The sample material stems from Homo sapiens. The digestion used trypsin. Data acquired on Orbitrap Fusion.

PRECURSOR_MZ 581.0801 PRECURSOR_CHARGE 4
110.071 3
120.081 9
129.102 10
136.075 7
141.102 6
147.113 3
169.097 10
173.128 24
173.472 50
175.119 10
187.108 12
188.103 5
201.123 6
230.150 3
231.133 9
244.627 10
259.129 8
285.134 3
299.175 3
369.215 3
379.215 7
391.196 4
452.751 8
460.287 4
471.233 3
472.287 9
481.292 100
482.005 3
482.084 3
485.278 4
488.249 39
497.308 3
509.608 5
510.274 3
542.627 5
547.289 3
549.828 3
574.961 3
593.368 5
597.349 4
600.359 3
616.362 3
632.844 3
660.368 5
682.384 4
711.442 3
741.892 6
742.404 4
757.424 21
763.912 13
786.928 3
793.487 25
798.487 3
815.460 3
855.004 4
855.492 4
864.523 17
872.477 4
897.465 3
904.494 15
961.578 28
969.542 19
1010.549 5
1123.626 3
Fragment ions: 110.07 = imm(H) | 120.08 = imm(F) | 175.12 = y1 | 188.10 = a2 | 244.63 = y4^2+ | 391.20 = y3 | 485.28 = y9^2+ | 488.25 = y4 | 815.46 = y7 | 855.00 = y16^2+ | 872.48 = y8 | 897.47 = b8 | 969.54 = y9 | 1010.55 = b9 | 1123.63 = b10
Candidate peptides:
- NTLFHNLGLLTKPGTLLPTDR | near certain, 99%
PTMs: none
Molecular formula: C105H173N29O30
Calculated monoisotopic mass: 2320.2903 Da
Mass error: +0.4 ppm
Bonds covered: 10 of 20
Source protein: Cell surface hyaluronidase CEMIP2 (CEMIP2, Q9UHN6)
Protein positions: 615-635
Taxon: Homo sapiens
Precursor neutral mass: 2320.291 Da
Stretches of unproven order: N1-H5, N6-G8, T11-K12, T15-L17, T19-D20
Looks chimeric with: SLPASLSFLVK, 2+, precursor 581.35. Ions: 147.11 = y1 | 201.12 = b2 | 369.22 = b4 | 593.37 = y5 | 793.49 = y7 | 864.52 = y8 | 961.58 = y9